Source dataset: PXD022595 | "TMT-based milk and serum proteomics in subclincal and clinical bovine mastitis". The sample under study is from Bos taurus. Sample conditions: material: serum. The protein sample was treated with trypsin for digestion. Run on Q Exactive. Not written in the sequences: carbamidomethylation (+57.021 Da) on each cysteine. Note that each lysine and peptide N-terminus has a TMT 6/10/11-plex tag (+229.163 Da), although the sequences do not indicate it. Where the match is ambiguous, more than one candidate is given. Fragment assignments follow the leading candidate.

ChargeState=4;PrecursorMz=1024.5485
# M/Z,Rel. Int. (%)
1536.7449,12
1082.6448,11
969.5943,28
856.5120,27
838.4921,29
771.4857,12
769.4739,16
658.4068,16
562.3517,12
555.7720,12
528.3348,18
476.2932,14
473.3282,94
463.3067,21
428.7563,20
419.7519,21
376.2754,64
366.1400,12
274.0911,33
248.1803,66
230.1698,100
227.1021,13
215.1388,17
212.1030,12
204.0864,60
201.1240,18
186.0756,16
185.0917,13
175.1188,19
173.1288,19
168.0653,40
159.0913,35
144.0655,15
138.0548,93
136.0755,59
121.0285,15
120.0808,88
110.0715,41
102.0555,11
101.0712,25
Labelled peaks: 376.2754 (y(1) +K) | 463.3067 (y(2) +S) | 838.4921 (y(5) +DFL) | 419.7519 (y(5)++) | 528.3348 (b(3) +LGQ) | 769.4739 (b(5) +LQ) | 856.5120 (b(6) +S) | 969.5943 (b(7) +I) | 101.0712 (immonium Q) | 102.0555 (immonium E) | 120.0808 (immonium F) | 230.1698 (cleaved tag)
Best match: LGQLQSIITATSANAELVLETLAEM(+15.99)DGLEDFLSK (60%)